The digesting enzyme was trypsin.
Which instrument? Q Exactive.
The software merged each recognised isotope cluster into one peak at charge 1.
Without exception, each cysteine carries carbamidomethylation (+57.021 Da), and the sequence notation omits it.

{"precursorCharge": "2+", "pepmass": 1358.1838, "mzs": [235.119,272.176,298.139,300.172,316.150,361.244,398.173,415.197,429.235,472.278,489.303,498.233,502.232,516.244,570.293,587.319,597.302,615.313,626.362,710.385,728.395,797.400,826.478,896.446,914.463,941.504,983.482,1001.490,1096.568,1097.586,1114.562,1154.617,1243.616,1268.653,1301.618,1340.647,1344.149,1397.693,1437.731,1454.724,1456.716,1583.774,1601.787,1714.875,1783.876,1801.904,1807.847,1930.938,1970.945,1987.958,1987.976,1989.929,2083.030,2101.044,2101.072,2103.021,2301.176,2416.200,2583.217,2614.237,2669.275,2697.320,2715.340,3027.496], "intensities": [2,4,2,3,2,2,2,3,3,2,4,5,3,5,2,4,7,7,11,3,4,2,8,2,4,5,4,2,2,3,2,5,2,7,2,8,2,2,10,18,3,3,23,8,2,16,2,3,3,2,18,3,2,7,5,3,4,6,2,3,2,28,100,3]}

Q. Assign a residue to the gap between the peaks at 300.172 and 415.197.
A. That is a gap of 115.025, so it matches aspartate (D) (residue mass 115.027).

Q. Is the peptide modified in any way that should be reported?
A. No, there is none to report.

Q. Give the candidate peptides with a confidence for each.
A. WIDTVLGESIFGENGGVDTVHQTLK, probability 0.99

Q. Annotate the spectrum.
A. 361.244 is y3, 489.303 is y4, 626.362 is y5, 826.478 is y7, 941.504 is y8, 1097.586 is y10, 1154.617 is y11, 1268.653 is y12, 1397.693 is y13, 1454.724 is y14, 1601.787 is y15, 1714.875 is y16, 1801.904 is y17, 1930.938 is y18, 1987.976 is y19, 2101.044 is y20, 2301.176 is y22, 2416.200 is y23, 300.172 is b2, 415.197 is b3, 516.244 is b4, 615.313 is b5, 728.395 is b6, 914.463 is b8, 1001.490 is b9, 472.278 is y4-NH3, 1583.774 is y15-H2O, 1783.876 is y17-H2O, 1970.945 is y19-NH3, 2083.030 is y20-H2O, 498.233 is b4-H2O, 597.302 is b5-H2O, 710.385 is b6-H2O, 896.446 is b8-H2O, 983.482 is b9-H2O, 1096.568 is b10-H2O, 272.176 is a2, 587.319 is a5, 298.139 is int DTV-H2O, 316.150 is int DTV, 429.235 is int IDTV

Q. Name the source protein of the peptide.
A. Calponin-homology (CH) domain-containing protein (NEMVEDRAFT_v1g88915, A7RPB8), residues 33 to 57.

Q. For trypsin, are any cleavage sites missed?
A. No.

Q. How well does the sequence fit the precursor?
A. The error is -0.8 ppm, given a calculated m/z of 1358.1849.

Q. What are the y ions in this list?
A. y3, y4, y5, y7, y8, y10, y11, y12, y13, y14, y15, y16, y17, y18, y19, y20, y22 and y23.